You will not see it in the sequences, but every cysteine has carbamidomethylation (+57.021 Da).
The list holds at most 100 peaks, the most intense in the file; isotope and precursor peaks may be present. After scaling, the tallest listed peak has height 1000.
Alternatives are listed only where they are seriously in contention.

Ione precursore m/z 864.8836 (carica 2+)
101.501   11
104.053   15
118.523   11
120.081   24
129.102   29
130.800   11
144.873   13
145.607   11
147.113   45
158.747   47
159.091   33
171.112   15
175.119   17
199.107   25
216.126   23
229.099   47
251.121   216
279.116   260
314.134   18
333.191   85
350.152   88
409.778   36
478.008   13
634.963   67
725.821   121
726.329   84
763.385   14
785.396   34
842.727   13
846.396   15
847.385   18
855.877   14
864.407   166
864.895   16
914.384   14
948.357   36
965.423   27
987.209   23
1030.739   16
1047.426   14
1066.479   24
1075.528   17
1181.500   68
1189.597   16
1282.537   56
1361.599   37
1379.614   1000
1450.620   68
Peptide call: MFAPTDTSDMEAVWK
Assignment confidence: firm
Formula: C76H113N17O25S2 | Precursor mass error: -0.5 ppm | Share of listed intensity explained: 78% | Backbone bonds with an ion: 9 of 14 | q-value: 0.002 | From protein: Vesicle-associated membrane protein-associated protein B/C (VAPB, O95292) | Protein positions: 93-107 | Organism: Homo sapiens | Peptide ends: one end was not made by the enzyme | Residues whose order the peaks leave open: M1-F2, S8-D9, M10-V13
Ion assignments:
- y1+, 147.113
- y2+, 333.191
- y6+, 763.385
- y8+, 965.423
- y9+, 1066.479
- y10+, 1181.500
- y11+, 1282.537
- y12+, 1379.614
- y13+, 1450.620
- y13++, 725.821
- b2+, 279.116
- b3+, 350.152
- y1-H2O+, 129.102
- y12-H2O+, 1361.599
- b9-H2O+, 948.357
- a2+, 251.121
- parent-H2O++, 855.877
- int(AV), 171.112
- int(PT), 199.107
- int(PTD), 314.134
- imm(M), 104.053
- imm(F), 120.081
- imm(W), 159.091
- y13++ isotope, 726.329

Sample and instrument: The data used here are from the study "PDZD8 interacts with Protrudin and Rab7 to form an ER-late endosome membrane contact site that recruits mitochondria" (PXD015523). The sample originates from Homo sapiens. Conditions of this sample: strain: HCT116; material: cells; treatment: DSP crosslinking; extract: immunoprecipitation, on-bead tryptic digest. Digested with trypsin. Which instrument? Q Exactive Plus. Where isotope peaks gave a fragment's charge, it was converted to its singly charged m/z.